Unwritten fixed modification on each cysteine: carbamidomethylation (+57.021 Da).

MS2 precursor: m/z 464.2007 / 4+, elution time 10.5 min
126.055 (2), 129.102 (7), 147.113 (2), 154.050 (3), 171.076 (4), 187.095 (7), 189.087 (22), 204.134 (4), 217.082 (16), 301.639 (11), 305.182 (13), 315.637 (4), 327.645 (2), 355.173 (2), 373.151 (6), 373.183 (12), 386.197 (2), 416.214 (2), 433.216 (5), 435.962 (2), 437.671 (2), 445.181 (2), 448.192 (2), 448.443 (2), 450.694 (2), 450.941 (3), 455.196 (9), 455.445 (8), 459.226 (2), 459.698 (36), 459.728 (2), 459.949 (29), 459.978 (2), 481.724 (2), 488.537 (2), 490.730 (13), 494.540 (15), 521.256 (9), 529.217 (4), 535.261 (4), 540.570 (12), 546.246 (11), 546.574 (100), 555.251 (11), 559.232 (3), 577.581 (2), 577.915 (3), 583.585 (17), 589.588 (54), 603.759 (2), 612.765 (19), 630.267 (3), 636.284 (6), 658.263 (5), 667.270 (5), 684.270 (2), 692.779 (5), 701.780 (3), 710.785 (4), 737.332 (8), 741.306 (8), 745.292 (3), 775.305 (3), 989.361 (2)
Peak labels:
- 147.113: y(1)
- 204.134: y(2)
- 305.182: y(3)
- 521.256: y(5)
- 636.284: y(6)
- 737.332: y(7)
- 433.216: y(8)^2
- 490.730: y(9)^2
- 555.251: y(10)^2
- 612.765: y(11)^2
- 692.779: y(12)^2
- 741.306: y(13)^2
- 494.540: y(13)^3
- 546.574: y(14)^3
- 589.588: y(15)^3
- 217.082: b(2)
- 373.183: b(3)
- 187.095: b(3)^2
- 630.267: b(5)
- 315.637: b(5)^2
- 745.292: b(6)
- 373.151: b(6)^2
- 437.671: b(7)^2
- 989.361: b(8)
- 559.232: b(9)^2
- 667.270: b(11)^2
- 445.181: b(11)^3
- 710.785: b(12)^2
- 775.305: b(13)^2
- 129.102: y(1)-H2O
- 416.214: y(4)-H2O
- 481.724: y(9)-H2O^2
- 546.246: y(10)-H2O^2
- 603.759: y(11)-H2O^2
- 684.270: y(12)-NH3^2
- 355.173: b(3)-H2O
- 658.263: b(11)-H2O^2
- 701.780: b(12)-H2O^2
- 189.087: a(2)
- 459.698: parent-H2O^4
- 459.949: parent-NH3^4
- 529.217: int(RPCD)
Putative IDs:
1. SERPCDEDKTDSETGK: 99%
PTMs: only the fixed ones
Chemical formula: C71H116N22O34S
Matched intensity: 83%
Backbone bonds with an ion: 15 of 15
Precursor neutral mass: 1852.774 Da

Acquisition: Sample conditions: run type: standard. Fragmentation: HCD. Sample: chemically synthesised peptides.